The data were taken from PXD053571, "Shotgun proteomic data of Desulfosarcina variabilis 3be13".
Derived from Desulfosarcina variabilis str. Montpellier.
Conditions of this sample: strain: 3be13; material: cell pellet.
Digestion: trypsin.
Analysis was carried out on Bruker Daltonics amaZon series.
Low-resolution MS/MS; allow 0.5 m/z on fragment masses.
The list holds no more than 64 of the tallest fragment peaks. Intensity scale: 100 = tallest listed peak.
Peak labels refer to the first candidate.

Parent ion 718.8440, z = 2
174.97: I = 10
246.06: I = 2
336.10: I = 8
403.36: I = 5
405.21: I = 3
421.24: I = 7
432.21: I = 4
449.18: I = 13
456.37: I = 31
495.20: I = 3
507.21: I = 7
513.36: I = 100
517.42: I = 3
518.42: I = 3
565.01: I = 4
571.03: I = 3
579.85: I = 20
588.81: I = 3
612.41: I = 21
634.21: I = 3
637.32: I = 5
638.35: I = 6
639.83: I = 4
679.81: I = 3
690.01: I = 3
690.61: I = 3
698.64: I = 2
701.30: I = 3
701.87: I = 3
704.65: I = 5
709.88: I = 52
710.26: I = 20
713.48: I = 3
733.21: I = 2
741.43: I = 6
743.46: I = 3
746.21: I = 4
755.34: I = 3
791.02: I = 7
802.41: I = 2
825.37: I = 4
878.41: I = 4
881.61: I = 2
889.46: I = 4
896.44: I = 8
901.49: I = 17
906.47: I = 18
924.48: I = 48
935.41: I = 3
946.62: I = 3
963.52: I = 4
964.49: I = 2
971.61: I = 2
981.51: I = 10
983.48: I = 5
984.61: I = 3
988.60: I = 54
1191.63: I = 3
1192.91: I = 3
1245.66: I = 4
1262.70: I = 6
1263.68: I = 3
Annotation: 174.97 is y1 +R, 246.06 is y2 +A, 456.37 is y4 +PL, 513.36 is y5 +G, 612.41 is y6 +V, 741.43 is y7 +E, 901.49 is y8 +C[+57.0215], 988.60 is y9 +S, 579.85 is y11^2 +GL, 637.32 is y12^2 +D, 336.10 is b3 +YDG, 449.18 is b4 +L, 825.37 is b7 +SC[+57.0215]E, 924.48 is b8 +V, 981.51 is b9 +G, 1191.63 is b11 +PL, 1262.70 is b12 +A, 518.42 is b5-18, 906.47 is b8-18, 963.52 is b9-18, 421.24 is a4, 896.44 is a8, 709.88 is precursor-18^2, 964.49 is b9-18+i, 1263.68 is b12+i
Best hit: YDGLSC[+57.0215]EVGPLAR
Certainty: 99%
Modified residues: carbamidomethylation on C6
Molecular formula: C61H97N17O21S
Calculated mass: 1435.6766 Da
Error: -2.2 ppm
Bond coverage: 11 of 12
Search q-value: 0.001